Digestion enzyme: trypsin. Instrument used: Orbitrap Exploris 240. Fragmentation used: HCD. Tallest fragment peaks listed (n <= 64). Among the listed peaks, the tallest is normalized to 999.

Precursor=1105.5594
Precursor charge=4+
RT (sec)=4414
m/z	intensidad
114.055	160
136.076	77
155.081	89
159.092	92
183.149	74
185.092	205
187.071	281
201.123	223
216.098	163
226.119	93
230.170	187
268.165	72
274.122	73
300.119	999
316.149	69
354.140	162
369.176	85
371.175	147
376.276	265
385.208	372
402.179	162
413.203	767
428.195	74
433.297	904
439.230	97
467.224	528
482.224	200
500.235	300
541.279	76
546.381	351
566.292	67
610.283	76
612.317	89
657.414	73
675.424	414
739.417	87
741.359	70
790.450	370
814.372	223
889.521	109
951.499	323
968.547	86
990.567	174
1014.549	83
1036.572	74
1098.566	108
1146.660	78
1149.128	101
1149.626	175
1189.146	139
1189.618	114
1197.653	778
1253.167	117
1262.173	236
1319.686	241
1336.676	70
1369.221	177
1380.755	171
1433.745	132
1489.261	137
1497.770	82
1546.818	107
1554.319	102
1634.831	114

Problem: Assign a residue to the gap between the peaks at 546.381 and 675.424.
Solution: The gap amounts to 129.043; the matching residue is glutamate (E) at residue mass 129.043.

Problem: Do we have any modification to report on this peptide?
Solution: Yes, it carries acetylation on the N-terminus, carbamidomethylation on C12 and a TMT 6/10/11-plex tag on K38.

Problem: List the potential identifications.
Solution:
#1 [+42.0106]-AADISQWAGPLC[+57.0215]LQEVDEPPQHALRVDYAGVTVDELGK[+229.1629] (prob. 99%)

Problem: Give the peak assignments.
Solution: b3 = 300.119 | y2 = 433.297 | y20 2+ = 1197.653 | b4 = 413.203 | y4 = 675.424 | a4 = 385.208 | y5 = 790.450 | y3 = 546.381 | b5 = 500.235 | int AD = 187.071 | y1 = 376.276 | y22 2+ = 1319.686 | y21 2+ = 1262.173 | b7 = 814.372 | int IS = 201.123 | b2 = 185.092 | b5-H2O = 482.224 | whole tag = 230.170 | y23 2+ = 1369.221 | y19 2+ iso1 = 1149.626 | y7 = 990.567 | y11 = 1380.755 | int SQ = 216.098 | int SQW = 402.179 | b1 = 114.055 | int PLC[+57.0215] = 371.175 | y20-NH3 2+ = 1189.146 | y25-NH3 2+ = 1489.261 | y24 2+ = 1433.745 | y21-H2O 2+ = 1253.167 | y6 = 889.521 | y26 2+ = 1554.319 | y19 2+ = 1149.128 | int PQ = 226.119 | immonium W = 159.092 | int GP = 155.081 | int PLC[+57.0215]LQ = 612.317 | y25 2+ = 1497.770 | y9 = 1146.660 | immonium Y = 136.076 | b6-H2O = 610.283 | int GPLC[+57.0215] = 428.195 | y17 2+ = 1036.572 | int LC[+57.0215] = 274.122 | y4-H2O = 657.414 | int GPL = 268.165 | int PLC[+57.0215]LQE = 741.359 | int DIS = 316.149

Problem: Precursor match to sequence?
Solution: Compared with the calculated m/z (1105.5587), the error amounts to +0.7 ppm.

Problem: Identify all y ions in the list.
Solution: y1, y2, y3, y4, y5, y6, y7, y9, y11, y17, y19, y20, y21, y22, y23, y24, y25 and y26.

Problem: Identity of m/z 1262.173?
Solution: m/z 1262.173, ion y21 2+, the last 21 residues (EPPQHALRVDYAGVTVDELGK), charge 2+.